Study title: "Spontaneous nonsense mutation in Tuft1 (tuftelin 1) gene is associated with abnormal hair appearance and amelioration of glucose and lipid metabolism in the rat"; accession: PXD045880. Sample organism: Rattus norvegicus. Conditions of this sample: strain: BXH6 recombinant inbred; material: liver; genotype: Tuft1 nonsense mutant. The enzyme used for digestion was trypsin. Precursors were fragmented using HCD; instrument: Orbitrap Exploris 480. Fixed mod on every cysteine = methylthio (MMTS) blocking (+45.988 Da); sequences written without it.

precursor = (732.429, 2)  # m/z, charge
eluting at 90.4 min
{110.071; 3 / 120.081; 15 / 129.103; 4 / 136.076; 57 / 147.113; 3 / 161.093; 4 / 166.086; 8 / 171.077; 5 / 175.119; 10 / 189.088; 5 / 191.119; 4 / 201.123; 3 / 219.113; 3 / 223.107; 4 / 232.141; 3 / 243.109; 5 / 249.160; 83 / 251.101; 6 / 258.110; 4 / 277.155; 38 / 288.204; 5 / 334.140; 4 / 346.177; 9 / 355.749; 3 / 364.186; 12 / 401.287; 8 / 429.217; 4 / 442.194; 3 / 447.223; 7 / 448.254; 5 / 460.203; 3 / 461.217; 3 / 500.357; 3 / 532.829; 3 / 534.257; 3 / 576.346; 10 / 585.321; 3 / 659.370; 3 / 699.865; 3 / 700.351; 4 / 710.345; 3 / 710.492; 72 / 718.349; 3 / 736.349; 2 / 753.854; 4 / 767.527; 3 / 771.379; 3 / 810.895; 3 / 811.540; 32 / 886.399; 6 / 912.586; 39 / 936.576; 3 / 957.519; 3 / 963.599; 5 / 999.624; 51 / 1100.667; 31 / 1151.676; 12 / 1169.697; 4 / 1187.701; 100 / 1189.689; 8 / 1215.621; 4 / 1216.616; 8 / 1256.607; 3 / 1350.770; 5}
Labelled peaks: 175.119 = y1 +R | 288.204 = y2 +L | 401.287 = y3 +L | 500.357 = y4 +V | 710.492 = y6 +PL | 355.749 = y6(2+) | 811.540 = y7 +T | 912.586 = y8 +T | 999.624 = y9 +S | 1100.667 = y10 +T | 1187.701 = y11 +S | 1350.770 = y12 +Y | 277.155 = b2 +LY | 364.186 = b3 +S | 1169.697 = y11-18 | 346.177 = b3-18 | 447.223 = b4-18 | 534.257 = b5-18 | 736.349 = b7-18 | 249.160 = a2 | 161.093 = int(ST-28) | 171.077 = int(ST-18) | 189.088 = int(ST) | 223.107 = int(YS-28) | 251.101 = int(YS) | 136.076 = immonium Y
Top candidate: LYSTSTTPLVLLR
Estimated confidence: 0.99
Elemental formula: C67H114N16O20
Theoretical neutral mass: 1462.8395 Da
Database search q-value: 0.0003
Observed mass: 1462.843 Da
Residues whose order the peaks leave open: P8-L9